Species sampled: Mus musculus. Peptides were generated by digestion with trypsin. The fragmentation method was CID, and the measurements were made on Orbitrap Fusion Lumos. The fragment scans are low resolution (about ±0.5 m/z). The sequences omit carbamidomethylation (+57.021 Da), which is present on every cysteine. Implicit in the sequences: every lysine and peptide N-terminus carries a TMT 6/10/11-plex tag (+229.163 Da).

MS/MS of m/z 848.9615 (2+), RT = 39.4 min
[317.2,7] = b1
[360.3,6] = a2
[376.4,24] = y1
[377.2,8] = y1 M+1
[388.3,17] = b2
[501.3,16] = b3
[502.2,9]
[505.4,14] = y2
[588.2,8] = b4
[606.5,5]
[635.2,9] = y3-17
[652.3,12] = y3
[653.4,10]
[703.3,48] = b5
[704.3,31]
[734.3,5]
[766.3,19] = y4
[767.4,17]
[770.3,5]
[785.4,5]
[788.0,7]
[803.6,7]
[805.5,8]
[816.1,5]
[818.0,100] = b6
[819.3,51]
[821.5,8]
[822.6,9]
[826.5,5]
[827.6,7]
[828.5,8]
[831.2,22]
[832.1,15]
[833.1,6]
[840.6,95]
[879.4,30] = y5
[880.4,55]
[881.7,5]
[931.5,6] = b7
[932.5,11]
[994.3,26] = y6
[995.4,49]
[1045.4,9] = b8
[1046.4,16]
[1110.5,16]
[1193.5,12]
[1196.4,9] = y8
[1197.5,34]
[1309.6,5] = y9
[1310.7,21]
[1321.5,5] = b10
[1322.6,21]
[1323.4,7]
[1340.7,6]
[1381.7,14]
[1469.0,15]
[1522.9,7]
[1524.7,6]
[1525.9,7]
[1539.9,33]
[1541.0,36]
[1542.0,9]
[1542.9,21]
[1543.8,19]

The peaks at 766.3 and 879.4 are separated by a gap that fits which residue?
The interval measures 113.1 and matches leucine or isoleucine (L/I), residue mass 113.1.

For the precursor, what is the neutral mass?
1695.908 Da; that is (m/z − 1.00728) times 2.

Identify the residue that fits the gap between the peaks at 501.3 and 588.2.
Delta = 86.9; match: serine (S) (residue mass 87.0).

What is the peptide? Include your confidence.
SALSDDINFEK 0.99

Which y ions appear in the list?
y1, y2, y3, y4, y5, y6, y8 and y9.